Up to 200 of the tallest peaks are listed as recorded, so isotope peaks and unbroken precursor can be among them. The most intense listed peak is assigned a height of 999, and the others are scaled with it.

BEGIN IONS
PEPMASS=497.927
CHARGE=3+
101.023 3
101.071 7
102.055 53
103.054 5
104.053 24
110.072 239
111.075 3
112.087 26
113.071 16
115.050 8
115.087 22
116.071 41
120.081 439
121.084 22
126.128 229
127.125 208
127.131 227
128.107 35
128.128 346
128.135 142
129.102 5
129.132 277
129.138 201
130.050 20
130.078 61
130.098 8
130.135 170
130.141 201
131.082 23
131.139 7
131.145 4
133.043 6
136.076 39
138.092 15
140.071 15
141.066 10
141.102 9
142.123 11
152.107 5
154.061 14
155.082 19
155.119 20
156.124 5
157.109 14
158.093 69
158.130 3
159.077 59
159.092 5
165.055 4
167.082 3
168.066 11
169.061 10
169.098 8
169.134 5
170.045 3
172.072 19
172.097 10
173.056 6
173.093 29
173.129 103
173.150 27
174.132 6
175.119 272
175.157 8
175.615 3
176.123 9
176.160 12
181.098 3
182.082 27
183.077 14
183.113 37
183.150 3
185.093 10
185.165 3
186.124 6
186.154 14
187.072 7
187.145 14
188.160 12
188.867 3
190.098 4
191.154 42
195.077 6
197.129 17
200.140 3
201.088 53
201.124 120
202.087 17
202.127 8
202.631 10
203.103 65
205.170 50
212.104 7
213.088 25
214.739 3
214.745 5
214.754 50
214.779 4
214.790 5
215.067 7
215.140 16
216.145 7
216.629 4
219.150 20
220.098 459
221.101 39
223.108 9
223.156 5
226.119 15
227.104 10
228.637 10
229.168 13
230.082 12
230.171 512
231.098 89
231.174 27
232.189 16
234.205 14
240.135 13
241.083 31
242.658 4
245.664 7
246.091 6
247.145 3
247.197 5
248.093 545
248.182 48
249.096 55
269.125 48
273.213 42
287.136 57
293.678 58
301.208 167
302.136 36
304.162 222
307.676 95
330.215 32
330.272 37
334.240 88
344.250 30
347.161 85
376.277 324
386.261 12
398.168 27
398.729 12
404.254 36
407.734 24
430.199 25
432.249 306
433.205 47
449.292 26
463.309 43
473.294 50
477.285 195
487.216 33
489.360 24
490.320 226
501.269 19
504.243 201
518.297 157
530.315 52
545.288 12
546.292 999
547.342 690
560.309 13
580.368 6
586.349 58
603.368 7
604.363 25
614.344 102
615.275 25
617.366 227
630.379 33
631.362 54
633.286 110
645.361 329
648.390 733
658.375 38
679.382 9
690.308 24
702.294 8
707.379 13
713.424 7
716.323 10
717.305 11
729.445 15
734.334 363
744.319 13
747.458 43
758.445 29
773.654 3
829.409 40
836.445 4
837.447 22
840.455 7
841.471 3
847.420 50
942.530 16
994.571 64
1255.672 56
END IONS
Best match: (tmt)-AMNVLTEAEER, probability 99%
Modifications: a TMT 6/10/11-plex tag on the N-terminus; Explained intensity: 48%; Cleavages seen: 10 of 10; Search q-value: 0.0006; Protein: Structural maintenance of chromosomes protein 2 (SMC2, O95347); Taxon: Homo sapiens; Precursor neutral mass: 1490.759 Da; Residues the ladder does not order: none
Fragment matches:
mz,ion
546.292,b3
230.171,whole tag
734.334,y6
128.128,reporter ion
645.361,b4
432.249,b2
129.132,reporter ion
175.119,y1
126.128,reporter ion
127.131,reporter ion
617.366,a4
304.162,y2
127.125,reporter ion
504.243,y4
130.141,reporter ion
129.138,reporter ion
130.135,reporter ion
301.208,b1
518.297,a3
128.135,reporter ion
633.286,y5
158.093,y1-NH3
287.136,y2-NH3
102.055,imm(E)
847.420,y7
433.205,y3
273.213,a1
829.409,y7-H2O
302.136,int(TEA)
404.254,a2
487.216,y4-NH3
758.445,b5
231.174,whole tag 13C
112.087,imm(R-NH3)
615.275,y5-H2O
104.053,imm(M)
157.109,y1-H2O
717.305,y6-NH3
716.323,y6-H2O
176.123,y1 13C
131.139,reporter ion
131.145,reporter ion

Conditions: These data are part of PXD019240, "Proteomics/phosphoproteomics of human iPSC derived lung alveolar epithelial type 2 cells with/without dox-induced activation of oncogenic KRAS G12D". The sample is from Homo sapiens. Sample conditions: strain: iPSC line with NKX2-1 GFP and SFTPC tdTomato reporters; material: iPSC-derived alveolar epithelial type 2 cells; genotype: doxycycline-inducible KRAS G12D in AAVS1; extract: whole proteome; tmt mix: doxycycline vs vehicle. Proteolysis was carried out with trypsin. The instrument in this experiment was Q Exactive HF-X. Where isotope peaks gave a fragment's charge, it was converted to its singly charged m/z.